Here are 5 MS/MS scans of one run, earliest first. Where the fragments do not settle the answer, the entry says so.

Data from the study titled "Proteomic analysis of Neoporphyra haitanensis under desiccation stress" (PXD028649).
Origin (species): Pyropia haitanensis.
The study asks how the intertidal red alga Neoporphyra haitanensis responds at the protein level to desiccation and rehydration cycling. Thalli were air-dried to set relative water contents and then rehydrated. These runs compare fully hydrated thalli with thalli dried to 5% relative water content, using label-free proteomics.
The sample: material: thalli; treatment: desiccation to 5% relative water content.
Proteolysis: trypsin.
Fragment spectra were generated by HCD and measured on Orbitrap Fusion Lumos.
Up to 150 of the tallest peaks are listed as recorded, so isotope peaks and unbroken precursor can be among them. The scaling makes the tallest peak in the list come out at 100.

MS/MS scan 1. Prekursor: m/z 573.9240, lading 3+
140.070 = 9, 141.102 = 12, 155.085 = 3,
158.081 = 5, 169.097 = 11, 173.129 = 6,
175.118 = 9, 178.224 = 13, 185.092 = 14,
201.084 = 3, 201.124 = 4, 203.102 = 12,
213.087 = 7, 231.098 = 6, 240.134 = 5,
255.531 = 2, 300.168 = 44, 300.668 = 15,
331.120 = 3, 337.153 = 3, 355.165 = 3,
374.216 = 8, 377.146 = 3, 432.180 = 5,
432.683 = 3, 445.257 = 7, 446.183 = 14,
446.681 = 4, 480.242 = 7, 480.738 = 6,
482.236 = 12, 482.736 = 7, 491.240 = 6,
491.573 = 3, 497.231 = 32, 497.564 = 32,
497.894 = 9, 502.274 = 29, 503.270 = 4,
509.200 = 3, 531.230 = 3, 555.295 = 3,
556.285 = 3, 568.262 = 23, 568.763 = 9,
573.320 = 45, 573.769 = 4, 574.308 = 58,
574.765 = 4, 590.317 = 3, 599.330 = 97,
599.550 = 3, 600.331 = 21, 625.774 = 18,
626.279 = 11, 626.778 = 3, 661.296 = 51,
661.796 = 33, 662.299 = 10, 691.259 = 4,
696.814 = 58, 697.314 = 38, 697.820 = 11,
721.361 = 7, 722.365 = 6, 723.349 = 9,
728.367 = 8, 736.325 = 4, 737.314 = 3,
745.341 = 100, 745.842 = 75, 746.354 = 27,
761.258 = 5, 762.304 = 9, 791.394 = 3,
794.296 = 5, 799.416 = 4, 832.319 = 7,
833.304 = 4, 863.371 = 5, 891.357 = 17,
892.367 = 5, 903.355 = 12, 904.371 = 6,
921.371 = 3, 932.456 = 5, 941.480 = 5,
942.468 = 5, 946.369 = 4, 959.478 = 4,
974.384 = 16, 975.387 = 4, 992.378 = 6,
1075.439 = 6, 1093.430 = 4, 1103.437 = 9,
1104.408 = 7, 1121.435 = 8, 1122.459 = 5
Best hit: ETPAADGDAAAEPGAAQR and a sodium ion in place of a proton (+21.982 Da), position not fixed by the fragments
Est. probability: 90%
Other contenders: none found
Identified fragments:
175.118	y1
374.216	y3
445.257	y4
502.274	y5
599.330	y6
300.168	y6++
728.367	y7
799.416	y8
941.480	y10
568.262	y12++
625.774	y13++
661.296	y14++
696.814	y15++
745.341	y16++
497.231	y16+++
231.098	b2
921.371	b10
992.378	b11
1121.435	b12
531.230	y11-NH3++
736.325	y16-H2O++
213.087	b2-H2O
761.258	b8-H2O
832.319	b9-H2O
903.355	b10-H2O
974.384	b11-H2O
1103.437	b12-H2O
203.102	a2
141.102	int(PA-CO)
169.097	int(PA)
240.134	int(PAA)
355.165	int(PAAD)
300.668	y6++ M+1
497.564	y16+++ M+1
497.894	y16+++ M+2
568.763	y12++ M+1
600.331	y6 M+1
626.279	y13++ M+1
626.778	y13++ M+2
661.796	y14++ M+1
662.299	y14++ M+2
697.314	y15++ M+1
697.820	y15++ M+2
745.842	y16++ M+1
975.387	b11-H2O M+1

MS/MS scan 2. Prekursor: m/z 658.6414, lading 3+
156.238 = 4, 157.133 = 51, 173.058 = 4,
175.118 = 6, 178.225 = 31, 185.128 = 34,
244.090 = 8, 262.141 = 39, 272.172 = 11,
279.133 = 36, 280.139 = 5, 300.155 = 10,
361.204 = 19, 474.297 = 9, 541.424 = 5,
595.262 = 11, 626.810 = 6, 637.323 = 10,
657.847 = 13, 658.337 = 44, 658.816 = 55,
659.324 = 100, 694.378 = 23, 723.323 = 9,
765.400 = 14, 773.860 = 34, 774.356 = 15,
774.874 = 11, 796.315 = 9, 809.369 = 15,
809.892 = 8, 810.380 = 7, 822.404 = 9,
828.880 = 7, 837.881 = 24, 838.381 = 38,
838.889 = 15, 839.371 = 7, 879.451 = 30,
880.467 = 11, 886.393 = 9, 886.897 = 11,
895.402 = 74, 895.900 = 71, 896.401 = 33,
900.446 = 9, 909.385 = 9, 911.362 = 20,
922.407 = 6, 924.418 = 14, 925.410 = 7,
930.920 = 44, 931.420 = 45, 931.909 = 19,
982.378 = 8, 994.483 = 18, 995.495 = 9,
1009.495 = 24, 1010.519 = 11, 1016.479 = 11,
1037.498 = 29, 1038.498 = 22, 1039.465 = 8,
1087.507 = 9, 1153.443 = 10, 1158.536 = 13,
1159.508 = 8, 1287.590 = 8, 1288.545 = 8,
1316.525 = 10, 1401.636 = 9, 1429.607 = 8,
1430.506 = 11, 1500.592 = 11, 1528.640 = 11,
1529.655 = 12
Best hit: LADGATGTEAADGGAGYLVDK and a sodium ion in place of a proton (+21.982 Da), position not fixed by the fragments
Est. probability: 90%
Other contenders: none found
Identified fragments:
262.141	y2
361.204	y3
474.297	y4
694.378	y6
765.400	y7
879.451	y9
1016.479	y10
1087.507	y11
1158.536	y12
1287.590	y13
723.323	y15++
773.860	y16++
809.369	y17++
837.881	y18++
895.402	y19++
930.920	y20++
185.128	b2
300.155	b3
1500.592	b17
1529.655	y16-NH3
828.880	y18-H2O++
886.393	y19-H2O++
922.407	y20-NH3++
157.133	a2
244.090	int(ADG)
774.356	y16++ M+1
838.381	y18++ M+1
838.889	y18++ M+2
886.897	y19-H2O++ M+1
895.900	y19++ M+1
896.401	y19++ M+2
931.420	y20++ M+1

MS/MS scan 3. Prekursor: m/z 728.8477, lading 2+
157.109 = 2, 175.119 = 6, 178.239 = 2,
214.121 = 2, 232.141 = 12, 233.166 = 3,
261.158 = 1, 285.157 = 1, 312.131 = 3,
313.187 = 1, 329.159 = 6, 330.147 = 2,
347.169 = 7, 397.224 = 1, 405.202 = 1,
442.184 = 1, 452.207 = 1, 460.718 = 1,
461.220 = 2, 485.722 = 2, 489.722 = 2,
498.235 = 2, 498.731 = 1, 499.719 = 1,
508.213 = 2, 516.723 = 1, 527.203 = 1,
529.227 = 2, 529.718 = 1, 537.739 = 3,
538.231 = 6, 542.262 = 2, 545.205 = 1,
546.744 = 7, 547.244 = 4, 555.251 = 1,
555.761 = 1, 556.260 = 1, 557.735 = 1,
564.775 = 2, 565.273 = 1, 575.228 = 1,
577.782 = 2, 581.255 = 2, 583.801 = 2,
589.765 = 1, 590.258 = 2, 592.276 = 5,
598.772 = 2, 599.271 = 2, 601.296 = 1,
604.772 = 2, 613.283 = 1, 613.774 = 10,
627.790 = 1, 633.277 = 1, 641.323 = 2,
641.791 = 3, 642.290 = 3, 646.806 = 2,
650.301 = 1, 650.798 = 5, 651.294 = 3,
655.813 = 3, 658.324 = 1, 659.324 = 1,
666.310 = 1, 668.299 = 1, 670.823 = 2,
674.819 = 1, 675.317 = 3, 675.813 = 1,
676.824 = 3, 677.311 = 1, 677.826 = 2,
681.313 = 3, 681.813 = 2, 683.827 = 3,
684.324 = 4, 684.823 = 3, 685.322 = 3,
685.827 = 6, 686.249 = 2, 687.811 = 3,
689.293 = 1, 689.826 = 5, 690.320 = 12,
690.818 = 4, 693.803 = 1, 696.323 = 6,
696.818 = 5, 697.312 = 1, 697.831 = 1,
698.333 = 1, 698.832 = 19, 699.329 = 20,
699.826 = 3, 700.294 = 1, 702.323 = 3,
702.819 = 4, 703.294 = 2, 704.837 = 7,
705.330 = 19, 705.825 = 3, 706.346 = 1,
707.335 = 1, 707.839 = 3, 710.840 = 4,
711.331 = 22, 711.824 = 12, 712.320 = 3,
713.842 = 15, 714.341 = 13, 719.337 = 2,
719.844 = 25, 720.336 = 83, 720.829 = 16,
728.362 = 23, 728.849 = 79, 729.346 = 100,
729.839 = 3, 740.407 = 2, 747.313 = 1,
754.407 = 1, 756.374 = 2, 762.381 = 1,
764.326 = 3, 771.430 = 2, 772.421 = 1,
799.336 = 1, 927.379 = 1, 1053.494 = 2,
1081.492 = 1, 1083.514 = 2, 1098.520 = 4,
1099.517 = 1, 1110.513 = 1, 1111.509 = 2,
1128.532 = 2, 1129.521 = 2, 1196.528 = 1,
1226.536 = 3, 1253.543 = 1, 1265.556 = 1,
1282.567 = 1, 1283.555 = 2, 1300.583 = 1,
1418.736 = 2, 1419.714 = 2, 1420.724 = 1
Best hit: FLSNGELQAINGR and a calcium ion in place of two protons (+37.947 Da), position not fixed by the fragments
Est. probability: 40%
Other contenders: GGGGGGRGGGGGGRGGGGGR (confidence 10%)
The evidence is split between these peptides.
Identified fragments, assuming the first:
175.119	y1
232.141	y2
498.235	y9++
555.251	y10++
1196.528	y11
598.772	y11++
261.158	b2
686.249	b6
799.336	b7
927.379	b8
1111.509	b10
1282.567	b12
157.109	y1-H2O
329.159	y3-NH3
460.718	y8-H2O++
489.722	y9-NH3++
546.744	y10-NH3++
589.765	y11-H2O++
590.258	y11-NH3++
646.806	y12-NH3++
1265.556	b12-NH3
233.166	a2
1083.514	a10
719.844	parent-H2O++
720.336	parent-NH3++
728.849	parent++
285.157	int(ING)
313.187	int(LQA)
547.244	y10-NH3++ M+1
599.271	y11++ M+1
729.346	parent++ M+1

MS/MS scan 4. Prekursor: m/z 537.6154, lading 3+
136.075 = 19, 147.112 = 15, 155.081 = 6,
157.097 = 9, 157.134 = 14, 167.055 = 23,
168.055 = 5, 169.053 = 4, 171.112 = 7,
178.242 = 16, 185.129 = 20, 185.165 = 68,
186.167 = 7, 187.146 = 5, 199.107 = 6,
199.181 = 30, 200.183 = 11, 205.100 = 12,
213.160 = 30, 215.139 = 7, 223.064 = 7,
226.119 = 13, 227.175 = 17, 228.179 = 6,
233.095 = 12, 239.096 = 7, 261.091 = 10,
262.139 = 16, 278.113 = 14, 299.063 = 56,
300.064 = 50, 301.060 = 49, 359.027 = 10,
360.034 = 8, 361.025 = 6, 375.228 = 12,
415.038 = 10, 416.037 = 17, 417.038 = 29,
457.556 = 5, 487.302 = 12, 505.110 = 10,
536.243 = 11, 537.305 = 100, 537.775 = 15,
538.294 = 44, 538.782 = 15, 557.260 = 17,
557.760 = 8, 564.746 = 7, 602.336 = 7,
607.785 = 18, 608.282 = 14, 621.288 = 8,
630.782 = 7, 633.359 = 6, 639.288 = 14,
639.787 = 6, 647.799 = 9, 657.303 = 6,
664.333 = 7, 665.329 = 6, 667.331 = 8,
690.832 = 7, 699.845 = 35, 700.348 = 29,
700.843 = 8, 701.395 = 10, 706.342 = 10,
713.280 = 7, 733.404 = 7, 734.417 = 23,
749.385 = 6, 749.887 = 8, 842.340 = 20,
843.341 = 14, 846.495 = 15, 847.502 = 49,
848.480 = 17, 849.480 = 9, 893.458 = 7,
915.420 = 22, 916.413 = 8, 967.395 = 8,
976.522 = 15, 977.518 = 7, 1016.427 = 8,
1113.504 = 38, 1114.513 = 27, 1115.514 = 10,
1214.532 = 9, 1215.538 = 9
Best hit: LVALTPTPEYELDK + a sodium ion in place of a proton (+21.982 Da) (site open)
Est. probability: 90%
Other contenders: none found
Identified fragments:
147.112	y1
262.139	y2
375.228	y3
667.331	y5
915.420	y7
1113.504	y9
557.260	y9++
1214.532	y10
607.785	y10++
664.333	y11++
699.845	y12++
749.385	y13++
213.160	b2
690.832	y12-H2O++
185.165	a2
136.075	immonium Y
186.167	a2 M+1
557.760	y9++ M+1
608.282	y10++ M+1
700.348	y12++ M+1
749.887	y13++ M+1
1114.513	y9 M+1
1115.514	y9 M+2
1215.538	y10 M+1

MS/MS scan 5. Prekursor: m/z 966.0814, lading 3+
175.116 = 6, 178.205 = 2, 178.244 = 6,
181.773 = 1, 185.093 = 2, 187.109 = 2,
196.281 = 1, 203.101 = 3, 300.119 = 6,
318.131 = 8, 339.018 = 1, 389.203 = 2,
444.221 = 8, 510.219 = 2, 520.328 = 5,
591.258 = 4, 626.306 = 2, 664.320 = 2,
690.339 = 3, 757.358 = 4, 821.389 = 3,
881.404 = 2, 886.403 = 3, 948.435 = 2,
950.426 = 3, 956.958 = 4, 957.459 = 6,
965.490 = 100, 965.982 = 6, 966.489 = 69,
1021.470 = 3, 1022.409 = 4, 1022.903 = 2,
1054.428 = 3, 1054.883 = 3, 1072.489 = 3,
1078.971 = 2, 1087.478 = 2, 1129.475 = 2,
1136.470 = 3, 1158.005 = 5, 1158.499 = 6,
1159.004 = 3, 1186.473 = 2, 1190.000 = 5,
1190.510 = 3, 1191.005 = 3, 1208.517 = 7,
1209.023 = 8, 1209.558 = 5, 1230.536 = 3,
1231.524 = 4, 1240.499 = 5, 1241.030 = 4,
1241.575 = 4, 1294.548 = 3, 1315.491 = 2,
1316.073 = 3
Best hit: TTDVTGTINQFTADDGTDAEMVM(+15.99)PGDR with a sodium ion in place of a proton (+21.982 Da) (unlocalised)
Est. probability: 40%
Other contenders: none found
Identified fragments:
175.116	y1
444.221	y4
591.258	y5
690.339	y6
950.426	y8
1136.470	y10
1294.548	y12
1054.428	y19++
1190.000	y22++
1240.499	y23++
203.101	b2
318.131	b3
1158.005	y22-CH4SO++
1208.517	y23-CH4SO++
1231.524	y23-H2O++
185.093	b2-H2O
300.119	b3-H2O
886.403	b9-NH3
1158.499	y22-CH4SO++ M+1
1159.004	y22-CH4SO++ M+2
1190.510	y22++ M+1
1191.005	y22++ M+2
1209.023	y23-CH4SO++ M+1